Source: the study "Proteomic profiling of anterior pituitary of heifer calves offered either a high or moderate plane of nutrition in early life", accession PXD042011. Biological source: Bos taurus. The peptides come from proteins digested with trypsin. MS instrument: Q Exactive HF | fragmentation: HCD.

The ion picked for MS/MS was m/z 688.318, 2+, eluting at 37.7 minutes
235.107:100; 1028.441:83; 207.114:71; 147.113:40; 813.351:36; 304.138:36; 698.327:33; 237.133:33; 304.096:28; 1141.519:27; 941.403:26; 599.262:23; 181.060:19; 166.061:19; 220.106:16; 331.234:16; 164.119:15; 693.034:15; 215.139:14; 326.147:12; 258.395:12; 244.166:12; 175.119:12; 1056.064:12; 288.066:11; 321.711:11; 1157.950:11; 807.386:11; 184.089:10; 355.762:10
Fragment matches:
m/z 175.119: y1 +R
m/z 599.262: y4 +C(+57.02)TY
m/z 698.327: y5 +V
m/z 813.351: y6 +D
m/z 941.403: y7 +Q
m/z 1028.441: y8 +S
m/z 1141.519: y9 +L
m/z 235.107: b2 +YA
m/z 207.114: a2
Proposed peptide: YALSQDVC(+57.02)TYR 0.99
Modifications: carbamidomethylation on C8; Calculated monoisotopic mass: 1374.6238 Da; Share of listed intensity explained: 53%; Cleavages seen: 7 of 10; Precursor neutral mass: 1374.621 Da; Stretches of unproven order: Y1-A2, C8-Y10